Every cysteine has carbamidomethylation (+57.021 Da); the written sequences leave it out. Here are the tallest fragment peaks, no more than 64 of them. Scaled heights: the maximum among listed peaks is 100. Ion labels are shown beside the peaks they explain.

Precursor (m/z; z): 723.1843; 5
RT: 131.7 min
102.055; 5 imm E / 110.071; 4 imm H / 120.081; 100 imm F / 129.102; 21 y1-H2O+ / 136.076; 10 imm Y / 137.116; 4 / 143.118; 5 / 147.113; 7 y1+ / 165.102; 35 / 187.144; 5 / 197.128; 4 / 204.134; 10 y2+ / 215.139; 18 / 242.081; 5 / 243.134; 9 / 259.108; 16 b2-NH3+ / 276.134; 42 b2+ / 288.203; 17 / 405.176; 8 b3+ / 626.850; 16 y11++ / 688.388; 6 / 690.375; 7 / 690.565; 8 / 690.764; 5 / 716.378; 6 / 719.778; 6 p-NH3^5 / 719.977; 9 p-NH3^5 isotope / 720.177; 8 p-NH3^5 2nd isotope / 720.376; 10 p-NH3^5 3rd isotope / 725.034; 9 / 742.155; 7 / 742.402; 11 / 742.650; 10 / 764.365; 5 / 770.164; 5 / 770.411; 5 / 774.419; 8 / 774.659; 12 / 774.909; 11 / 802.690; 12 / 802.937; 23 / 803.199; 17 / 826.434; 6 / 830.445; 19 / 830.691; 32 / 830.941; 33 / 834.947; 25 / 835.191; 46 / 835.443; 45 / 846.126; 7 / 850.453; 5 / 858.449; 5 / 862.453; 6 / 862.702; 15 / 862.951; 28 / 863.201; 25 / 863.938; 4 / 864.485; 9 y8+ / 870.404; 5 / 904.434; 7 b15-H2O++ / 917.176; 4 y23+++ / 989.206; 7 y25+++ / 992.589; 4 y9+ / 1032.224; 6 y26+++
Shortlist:
1. FQELESETLKSEEFQKRLHPYKDFIATLGK - 90%
Formula: C165H255N41O50; Calculated monoisotopic mass: 3610.8671 Da; Precursor mass error: +5.0 ppm; Bond coverage: 10 of 29; Residues the ladder does not order: F1-Q2, S6-E7, T8-H19, P20-Y21, D23-L28

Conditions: Sample from Homo sapiens. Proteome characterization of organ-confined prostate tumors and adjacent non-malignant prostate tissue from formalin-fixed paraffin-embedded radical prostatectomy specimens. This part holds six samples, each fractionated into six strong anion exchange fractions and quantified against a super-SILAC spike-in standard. The sample: material: prostate tissue, FFPE radical prostatectomy; extract: whole cell protein extract, FASP digest; method: super-SILAC spike-in, SAX fractionation, Q Exactive. Enzymatic digestion was performed using trypsin. Precursor fragmentation: HCD.